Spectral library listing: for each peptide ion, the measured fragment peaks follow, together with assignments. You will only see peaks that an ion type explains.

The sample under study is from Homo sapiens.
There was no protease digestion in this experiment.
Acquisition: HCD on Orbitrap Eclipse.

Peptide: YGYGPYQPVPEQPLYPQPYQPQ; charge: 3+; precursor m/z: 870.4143
130.05	5	y1-NH3
136.07	15	immonium Y
147.08	22	y1
183.15	7	internal PL-CO
211.14	7	internal PL
226.12	21	y2-H2O
227.10	16	y2-NH3
233.13	17	internal PY-CO
244.13	100	y2
261.12	15	internal PY
292.13	5	internal YQ
318.14	3	internal YGP
354.18	4	y3-H2O
355.16	29	y3-NH3
374.21	4	internal PLY
389.18	45	internal PYQ
486.23	8	internal PYQP
551.28	3	internal PVPEQ
565.29	5	internal PEQPL
599.32	4	internal PLYPQ
614.29	17	internal PQPYQ
632.30	11	y5
728.35	6	internal PEQPLY
760.35	2	y6
801.36	2	a7
811.35	6	b7-H2O
812.33	5	b7-NH3
829.35	11	b7
857.42	15	y7
1007.45	3	b9-H2O
1008.45	4	b9-NH3
1020.48	6	y8
1025.47	28	b9
1230.61	3	y10
1251.56	4	b11
1362.60	3	b12-NH3
1379.62	16	b12
1589.75	3	b14
Confidence: 99%